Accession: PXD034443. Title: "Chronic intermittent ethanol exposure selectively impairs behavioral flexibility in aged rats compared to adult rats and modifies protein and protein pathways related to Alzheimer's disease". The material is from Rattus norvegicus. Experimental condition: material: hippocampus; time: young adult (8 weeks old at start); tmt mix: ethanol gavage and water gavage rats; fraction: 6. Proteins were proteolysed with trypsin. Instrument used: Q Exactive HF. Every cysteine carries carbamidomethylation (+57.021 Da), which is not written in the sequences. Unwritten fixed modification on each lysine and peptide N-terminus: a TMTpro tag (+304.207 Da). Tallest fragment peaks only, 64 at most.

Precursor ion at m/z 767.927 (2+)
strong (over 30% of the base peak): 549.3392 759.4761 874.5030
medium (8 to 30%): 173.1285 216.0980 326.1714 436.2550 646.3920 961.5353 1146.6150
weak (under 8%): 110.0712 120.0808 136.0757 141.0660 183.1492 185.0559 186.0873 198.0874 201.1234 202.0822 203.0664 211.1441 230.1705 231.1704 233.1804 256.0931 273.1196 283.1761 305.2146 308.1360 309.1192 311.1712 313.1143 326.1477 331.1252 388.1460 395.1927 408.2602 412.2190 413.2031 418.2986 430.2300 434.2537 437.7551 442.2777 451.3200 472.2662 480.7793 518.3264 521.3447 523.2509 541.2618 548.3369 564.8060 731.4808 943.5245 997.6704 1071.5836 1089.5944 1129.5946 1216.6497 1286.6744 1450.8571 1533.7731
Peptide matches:
* MLPLDSQGASLV | 0.99
Modified residues: only the fixed ones; Molecular formula: C61[13C]7H116N14[15N]2O21S; Calculated mass: 1533.8397 Da; Matched intensity: 82%; Protein's organism: Rattus norvegicus; Observed mass: 1533.839 Da; Specificity: one end was not made by the enzyme; Order not shown by the fragments: A9-S10, L11-V12
Ions assigned:
  173.1285 int SL-CO
  183.1492 int LP-CO
  185.0559 int DS-H2O
  186.0873 int QG
  198.0874 int SQ-H2O
  201.1234 int SL
  203.0664 int DS
  211.1441 int LP
  216.0980 int SQ
  231.1704 y2
  273.1196 int SQG
  305.2146 cleaved tag
  313.1143 int DSQ-H2O
  326.1714 int PLD
  331.1252 int DSQ
  388.1460 int DSQG
  408.2602 a1
  413.2031 int PLDS
  436.2550 b1
  521.3447 a2
  541.2618 int PLDSQ
  549.3392 b2
  646.3920 b3
  731.4808 a4
  759.4761 b4
  874.5030 b5
  943.5245 b6-H2O
  961.5353 b6
  1071.5836 b7-H2O
  1089.5944 b7
  1129.5946 b8-NH3
  1146.6150 b8
  1286.6744 b10-H2O